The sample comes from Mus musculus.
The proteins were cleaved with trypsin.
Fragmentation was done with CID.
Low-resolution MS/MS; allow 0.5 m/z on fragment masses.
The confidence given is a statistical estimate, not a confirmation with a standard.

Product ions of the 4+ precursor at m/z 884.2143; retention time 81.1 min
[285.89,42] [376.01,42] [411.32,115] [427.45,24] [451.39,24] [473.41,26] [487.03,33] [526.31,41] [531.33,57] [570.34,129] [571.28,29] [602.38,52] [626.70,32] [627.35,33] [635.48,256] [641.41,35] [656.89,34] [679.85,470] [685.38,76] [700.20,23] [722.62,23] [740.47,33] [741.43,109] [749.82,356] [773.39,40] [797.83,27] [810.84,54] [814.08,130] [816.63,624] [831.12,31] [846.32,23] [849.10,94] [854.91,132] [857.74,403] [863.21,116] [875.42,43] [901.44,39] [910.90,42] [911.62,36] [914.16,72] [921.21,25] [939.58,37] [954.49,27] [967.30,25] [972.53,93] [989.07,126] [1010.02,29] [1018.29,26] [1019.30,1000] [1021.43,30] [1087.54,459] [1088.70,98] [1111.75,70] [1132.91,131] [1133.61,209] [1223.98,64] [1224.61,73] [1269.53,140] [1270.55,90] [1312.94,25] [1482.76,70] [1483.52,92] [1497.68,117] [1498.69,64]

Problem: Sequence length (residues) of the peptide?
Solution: 28 residues in total.

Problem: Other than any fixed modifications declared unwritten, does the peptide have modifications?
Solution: Yes. Reportable: a TMT 6/10/11-plex tag on the N-terminus, a TMT 6/10/11-plex tag on K18 and a TMT 6/10/11-plex tag on K28.

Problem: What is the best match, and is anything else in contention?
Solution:
  (+229.16)-DSVAGNQADPQGQPLLSK(+229.16)PGDEDDAPPK(+229.16), 99%

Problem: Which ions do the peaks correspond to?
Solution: 473.41: y(2) | 531.33: b(3) | 570.34: y(3) | 571.28: y(3) isotope | 602.38: b(4) | 635.48: y(10)++ | 641.41: y(4) | 679.85: y(15)+++ | 741.43: y(17)+++ | 749.82: b(13)++ | 773.39: b(6) | 797.83: b(14)++ | 814.08: y(11)++ | 816.63: y(19)+++ | 854.91: b(15)++ or y(20)+++ | 857.74: y(12)++ | 901.44: b(7) | 910.90: b(16)++ | 914.16: y(13)++ | 972.53: b(8) | 1010.02: y(15)-H2O++ | 1019.30: y(15)++ | 1087.54: b(9) | 1088.70: b(9) isotope | 1111.75: y(17)++ | 1133.61: b(18)++ | 1269.53: y(10) | 1270.55: y(10) isotope | 1482.76: b(25)++ | 1497.68: b(13) | 1498.69: b(13) isotope

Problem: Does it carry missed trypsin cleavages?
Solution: Zero.

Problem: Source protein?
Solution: AT-rich interactive domain-containing protein 1B (Arid1b, E9Q4N7), residues 232 to 259.

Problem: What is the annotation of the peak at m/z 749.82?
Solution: The annotation at m/z 749.82 is b(13)++, which stands for the first 13 residues (DSVAGNQADPQGQ), charge 2+.

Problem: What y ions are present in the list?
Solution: y2, y3, y4, y10, y11, y12, y13, y15, y17 and y19.